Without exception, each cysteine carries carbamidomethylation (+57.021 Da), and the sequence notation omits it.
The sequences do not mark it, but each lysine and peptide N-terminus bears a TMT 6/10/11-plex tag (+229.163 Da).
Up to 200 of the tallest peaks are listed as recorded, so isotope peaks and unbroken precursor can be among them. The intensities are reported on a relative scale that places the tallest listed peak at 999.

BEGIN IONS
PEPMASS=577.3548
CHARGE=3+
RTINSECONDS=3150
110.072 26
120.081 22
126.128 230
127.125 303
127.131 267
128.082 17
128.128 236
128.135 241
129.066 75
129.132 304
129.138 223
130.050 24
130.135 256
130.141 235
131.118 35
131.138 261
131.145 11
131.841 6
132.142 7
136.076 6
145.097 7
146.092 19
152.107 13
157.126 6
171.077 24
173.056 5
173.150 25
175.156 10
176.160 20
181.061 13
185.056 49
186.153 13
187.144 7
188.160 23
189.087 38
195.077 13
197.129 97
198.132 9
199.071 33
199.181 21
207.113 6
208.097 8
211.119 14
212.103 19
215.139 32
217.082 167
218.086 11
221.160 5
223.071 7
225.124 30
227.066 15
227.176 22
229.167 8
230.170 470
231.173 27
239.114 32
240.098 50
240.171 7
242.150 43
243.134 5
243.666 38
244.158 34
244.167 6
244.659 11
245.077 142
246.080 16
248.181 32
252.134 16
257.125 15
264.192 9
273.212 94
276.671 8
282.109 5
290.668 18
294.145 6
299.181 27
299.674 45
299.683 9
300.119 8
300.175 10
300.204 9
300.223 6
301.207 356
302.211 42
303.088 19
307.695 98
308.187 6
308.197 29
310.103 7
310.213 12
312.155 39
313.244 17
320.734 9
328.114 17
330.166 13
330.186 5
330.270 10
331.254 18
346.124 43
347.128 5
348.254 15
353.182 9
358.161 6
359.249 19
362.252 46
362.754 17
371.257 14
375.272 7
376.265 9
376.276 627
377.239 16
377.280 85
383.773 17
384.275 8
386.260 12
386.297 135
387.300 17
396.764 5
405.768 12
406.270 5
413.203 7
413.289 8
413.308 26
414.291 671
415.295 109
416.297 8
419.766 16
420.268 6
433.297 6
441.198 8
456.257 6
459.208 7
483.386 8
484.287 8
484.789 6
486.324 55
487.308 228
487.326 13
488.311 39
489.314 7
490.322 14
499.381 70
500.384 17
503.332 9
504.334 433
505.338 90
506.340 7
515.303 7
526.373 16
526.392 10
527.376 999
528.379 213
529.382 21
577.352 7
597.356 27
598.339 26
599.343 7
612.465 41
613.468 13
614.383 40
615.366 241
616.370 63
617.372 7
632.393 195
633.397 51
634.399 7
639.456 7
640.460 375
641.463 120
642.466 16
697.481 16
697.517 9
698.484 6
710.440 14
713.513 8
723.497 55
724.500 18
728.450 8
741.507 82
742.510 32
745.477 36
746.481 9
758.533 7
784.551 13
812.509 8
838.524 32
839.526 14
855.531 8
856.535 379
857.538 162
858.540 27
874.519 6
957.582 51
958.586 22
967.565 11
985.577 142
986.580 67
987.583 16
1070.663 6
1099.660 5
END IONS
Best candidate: AILLTDELQQK
Chance of being right: 99%
Modified residues: only the fixed ones | Mass error: +2.0 ppm | Backbone bonds with an ion: 10 of 10 | From protein: Serine hydroxymethyltransferase (SHMT, Q8I566) | Taxon: Plasmodium falciparum
Ions assigned:
ion	m/z
b3	527.38
b2	414.29
y1	376.28
intact tag	230.17
y2	504.33
b6	856.54
b4	640.46
b1	301.21
reporter	129.13
reporter	127.13
reporter	127.13
reporter	131.14
reporter	130.14
reporter	128.14
y3-NH3	615.37
reporter	128.13
reporter	130.14
reporter	126.13
y2-NH3	487.31
reporter	129.14
b3 M+1	528.38
y3	632.39
TD internal	217.08
b6 M+1	857.54
DE internal	245.08
b7	985.58
a2	386.30
b4 M+1	641.46
b2 M+1	415.30
LT-H2O internal	197.13
a1	273.21
y2 M+1	505.34
y1 M+1	377.28
b5	741.51
a3	499.38
b7 M+1	986.58
y3-NH3 M+1	616.37
y2-H2O	486.32
b5-H2O	723.50
y3 M+1	633.40
a7	957.58
TDE internal	346.12
LQ internal	242.15
b1 M+1	302.21
a4	612.47
y3-H2O	614.38
LTD-H2O internal	312.16
y2-NH3 M+1	488.31
TD-CO internal	189.09
y4	745.48
y2-NH3 2+	244.16
TD-H2O internal	199.07
b5 M+1	742.51
b6-H2O	838.52
LT internal	215.14
EL-H2O internal	225.12
b6 M+2	858.54
intact tag M+1	231.17
a7 M+1	958.59
IL internal	227.18
b3 M+2	529.38
IL-CO internal	199.18
y1-NH3	359.25
b5-H2O M+1	724.50
TDE-H2O internal	328.11
a3 M+1	500.38
a2 M+1	387.30
DE internal M+1	246.08
b7 M+2	987.58
b4 M+2	642.47
DE-H2O internal	227.07
QQ internal	257.13
b6-H2O M+1	839.53
y2-H2O M+1	487.33
LTD internal	330.17
a4 M+1	613.47
y2-NH3 2+ M+1	244.66
b7-H2O	967.57
reporter	131.15
TD internal M+1	218.09
LT-H2O internal M+1	198.13
y4 M+1	746.48
y4-NH3	728.45
a5	713.51
b2 M+2	416.30
y3 M+2	634.40
LT-CO internal	187.14
LTDE internal	459.21
reporter M+1	132.14
y3-NH3 M+2	617.37
parent 3+	577.35
y2-NH3 M+2	489.31
y2 M+2	506.34
y3-NH3 2+	308.19
DEL internal	358.16
y5	874.52
TDE internal M+1	347.13
EL internal	243.13

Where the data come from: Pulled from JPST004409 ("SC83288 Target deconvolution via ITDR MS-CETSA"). Organism: Plasmodium falciparum. The sample: run type: fraction series; material: live cells; treatment: SC83288 dose series and vehicle (DMSO); thermal challenge temperature: 37 °C; TMT channels: 10-point SC83288 concentration range and DMSO; fraction: 8. Protease: trypsin. Instrument and fragmentation method: Q Exactive, HCD.